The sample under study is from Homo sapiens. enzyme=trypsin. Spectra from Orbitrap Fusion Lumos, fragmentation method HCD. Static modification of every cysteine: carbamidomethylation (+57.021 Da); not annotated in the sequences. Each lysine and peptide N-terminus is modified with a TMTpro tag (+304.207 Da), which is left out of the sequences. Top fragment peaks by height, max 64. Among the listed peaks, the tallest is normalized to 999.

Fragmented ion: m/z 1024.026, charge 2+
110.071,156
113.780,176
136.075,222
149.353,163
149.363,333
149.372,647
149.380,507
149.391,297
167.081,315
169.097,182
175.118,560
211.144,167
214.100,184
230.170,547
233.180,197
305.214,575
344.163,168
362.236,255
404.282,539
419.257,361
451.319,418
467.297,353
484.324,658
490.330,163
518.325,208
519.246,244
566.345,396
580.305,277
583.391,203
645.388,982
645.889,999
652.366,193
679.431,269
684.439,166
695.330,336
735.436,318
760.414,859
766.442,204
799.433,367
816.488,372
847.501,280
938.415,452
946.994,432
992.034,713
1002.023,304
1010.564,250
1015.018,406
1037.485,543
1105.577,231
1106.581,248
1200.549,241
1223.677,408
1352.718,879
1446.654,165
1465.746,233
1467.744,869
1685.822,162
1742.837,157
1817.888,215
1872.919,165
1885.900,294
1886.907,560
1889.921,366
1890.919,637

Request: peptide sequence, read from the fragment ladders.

The uncharged mass of the precursor at m/z 1024.026 (2+) is 2046.037 Da.

y ladder, starting at 19.018 for water plus a proton, read from the C-terminus:
y1 175.118: +156.100 = R
y? 484.324: +309.206 = a gap, not read here
y? 583.391: +99.067 = V
y? 684.439: +101.048 = T
y? 847.501: +163.062 = Y
y? 1010.564: +163.063 = Y
y? 1223.677: +213.113 = possibly G + R, or N + V (order not shown)
y? 1352.718: +129.041 = E
y? 1467.744: +115.026 = D
y? 1685.822: +218.078 = possibly A + M(+15.99), or M + S (order not shown)
Final y -> MH+: 361.22 = G with the terminal +304.21

b-ion series, N-terminus onward, starting at 1.007 (a proton):
b1 362.236: +361.229 = G with the terminal +304.21
b? 580.305: +218.069 = possibly A + M(+15.99), or M + S (order not shown)
b? 695.330: +115.025 = D
b? 938.415: +243.085 = possibly D + Q, or E + N, or G + W (order not shown)
b? 1037.485: +99.070 = V
b? 1200.549: +163.064 = Y
b? 1872.919: +672.370 = a gap, not read here
From the last b ion to the whole peptide (MH+, less water): 156.12 = R

Across the two ladders, b 938.415 to the complement of y 1223.677: 114.04 = N

Combined: G<gap 218.069>DENVYYTV<gap 309.206>R. These steps give only the mass of each gap.

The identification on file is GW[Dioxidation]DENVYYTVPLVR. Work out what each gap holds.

W[Dioxidation] weighs 218.069, for the gap of 218.069.
PLV weighs 309.205, for the gap of 309.206.
Its calculated mass is 2046.038 Da, and the precursor gives 2046.037.

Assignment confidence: 90%
Peak annotations: Y immonium 136.075, y1 175.118, tag ion 305.214, b1 362.236, y4-NH3 467.297, y4 484.324, b2 580.305, y5 583.391, y6 684.439, b3 695.330, y7 847.501, b5 938.415, y8 1010.564, parent-H2O 2+ 1015.018, b6 1037.485, b7 1200.549, y10 1223.677, y11 1352.718, b9-H2O 1446.654, y12 1467.744, y13 1685.822, b13 1872.919